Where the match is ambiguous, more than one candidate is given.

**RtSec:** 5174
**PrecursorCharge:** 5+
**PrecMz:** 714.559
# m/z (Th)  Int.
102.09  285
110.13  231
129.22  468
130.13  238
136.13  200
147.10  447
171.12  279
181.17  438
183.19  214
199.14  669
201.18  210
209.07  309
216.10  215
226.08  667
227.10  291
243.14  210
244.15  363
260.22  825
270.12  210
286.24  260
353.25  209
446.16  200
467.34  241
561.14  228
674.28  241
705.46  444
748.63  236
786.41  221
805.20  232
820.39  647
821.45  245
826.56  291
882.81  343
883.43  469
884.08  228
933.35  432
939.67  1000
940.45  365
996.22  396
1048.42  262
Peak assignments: a1 102.09; H immonium 110.13; y1-H2O 129.22; y1 147.10; b3 2+ 171.12; a2 216.10; b2-H2O 226.08; y2-NH3 243.14; b2 244.15; y2 260.22; y6 2+ 353.25; y8 2+ 467.34; y6 705.46; y7 820.39; y7 M+1 821.45; y8 933.35; y9 1048.42
Top hit: ENPTALFHQVC[Carbamidomethyl]GDRPATLLLESADIDSKDDLK
ID confidence: 0.90
PTMs: carbamidomethylation on C11
Chemical formula: C153H246N42O54S
Monoisotopic mass: 3567.7515 Da
Matched intensity: 46%
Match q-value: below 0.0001
Neutral mass: 3567.759 Da

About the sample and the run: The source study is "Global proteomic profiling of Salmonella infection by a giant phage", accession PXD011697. This one is from Salmonella phage SPN3US. Recorded for this sample: material: cells; medium: M9CA medium with glucose. Protein cleavage by trypsin. The mass spectrometer was Orbitrap Fusion Lumos. Low-resolution MS/MS; allow 0.5 m/z on fragment masses.